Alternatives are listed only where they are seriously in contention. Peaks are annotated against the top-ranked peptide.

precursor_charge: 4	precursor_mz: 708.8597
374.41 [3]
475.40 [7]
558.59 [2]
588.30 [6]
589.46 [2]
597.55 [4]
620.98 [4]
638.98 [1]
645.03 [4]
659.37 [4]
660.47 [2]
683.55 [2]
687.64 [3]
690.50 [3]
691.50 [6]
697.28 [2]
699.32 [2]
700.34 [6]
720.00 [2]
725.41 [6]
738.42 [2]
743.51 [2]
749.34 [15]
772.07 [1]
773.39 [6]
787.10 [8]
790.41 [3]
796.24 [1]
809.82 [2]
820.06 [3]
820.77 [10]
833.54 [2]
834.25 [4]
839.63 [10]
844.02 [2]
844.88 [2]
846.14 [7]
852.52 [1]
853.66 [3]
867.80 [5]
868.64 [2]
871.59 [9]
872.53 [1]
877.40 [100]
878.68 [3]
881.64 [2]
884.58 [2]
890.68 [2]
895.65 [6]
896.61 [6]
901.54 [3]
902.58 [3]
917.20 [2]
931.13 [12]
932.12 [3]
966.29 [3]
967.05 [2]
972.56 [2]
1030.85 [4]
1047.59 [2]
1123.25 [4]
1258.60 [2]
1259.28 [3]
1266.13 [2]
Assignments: [(475.40, "y5"), (588.30, "y6 +I"), (659.37, "y7 +A"), (773.39, "y8 +N"), (901.54, "y9 +Q"), (846.14, "b16^2"), (931.13, "b18^2 +VA"), (1123.25, "b22^2"), (749.34, "b22^3"), (787.10, "b23^3 +I"), (820.77, "b24^3 +T"), (839.63, "b25^3 +G"), (877.40, "b26^3 +I"), (871.59, "b26-NH3^3 or b26-H2O^3"), (589.46, "y6 13C"), (660.47, "y7 13C")]
Suggested sequence: MKTDASTNANNKVDAEVAAQNAITGIGK
Assignment confidence: 90%
Other candidates: none
PTMs: none
Formula: C116H198N36O44S
Theoretical neutral mass: 2831.4083 Da
Error: +0.5 ppm
Matched intensity: 61%

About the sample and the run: The study covers Bathymodiolus thermophilus and Bathymodiolus azoricus. Sample conditions: material: gill tissue. The proteins were cleaved with trypsin. Low-resolution MS/MS; allow 0.5 m/z on fragment masses.